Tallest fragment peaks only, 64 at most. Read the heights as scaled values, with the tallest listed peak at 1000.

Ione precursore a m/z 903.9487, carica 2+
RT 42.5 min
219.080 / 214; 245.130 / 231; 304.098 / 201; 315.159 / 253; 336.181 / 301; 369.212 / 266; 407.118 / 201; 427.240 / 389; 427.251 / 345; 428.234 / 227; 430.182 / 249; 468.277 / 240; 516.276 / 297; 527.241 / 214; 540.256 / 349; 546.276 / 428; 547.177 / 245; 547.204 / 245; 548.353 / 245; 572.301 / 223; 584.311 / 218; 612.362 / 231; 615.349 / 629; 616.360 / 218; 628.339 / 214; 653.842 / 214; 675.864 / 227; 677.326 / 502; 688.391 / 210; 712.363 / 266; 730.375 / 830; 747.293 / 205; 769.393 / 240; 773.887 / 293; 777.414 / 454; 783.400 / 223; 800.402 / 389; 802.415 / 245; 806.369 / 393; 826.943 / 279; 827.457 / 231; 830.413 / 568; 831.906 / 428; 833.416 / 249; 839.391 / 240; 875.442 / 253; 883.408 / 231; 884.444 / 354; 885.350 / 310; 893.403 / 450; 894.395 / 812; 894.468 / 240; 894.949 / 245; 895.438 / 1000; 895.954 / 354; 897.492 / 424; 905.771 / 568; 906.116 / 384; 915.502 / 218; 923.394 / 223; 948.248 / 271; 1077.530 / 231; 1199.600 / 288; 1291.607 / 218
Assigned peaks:
245.130 → b2
304.098 → int(MGD)
369.212 → int(PSIA)
468.277 → int(PSIAV)
516.276 → b5
615.349 → b6
677.326 → y6
712.363 → b7-H2O
730.375 → b7
783.400 → b8-H2O
806.369 → y7
830.413 → y16++
893.403 → y8
894.949 → p-H2O++
895.438 → p-NH3++
1077.530 → y10
1291.607 → y12
What it could be:
- FPSIAVDAISEMGDNLK [99%]
Monoisotopic mass: 1805.8870 Da; Precursor error: -2.3 ppm; Share of listed intensity explained: 33%; Bonds covered: 8 of 16

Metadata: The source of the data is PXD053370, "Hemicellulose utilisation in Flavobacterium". organism=Flavobacterium sp. F52. Sample details: strain: DSM2064 (UW101); material: whole cells; medium: minimal A medium with xyloglucan. Digestion: trypsin. What were the spectra measured on? Orbitrap Fusion.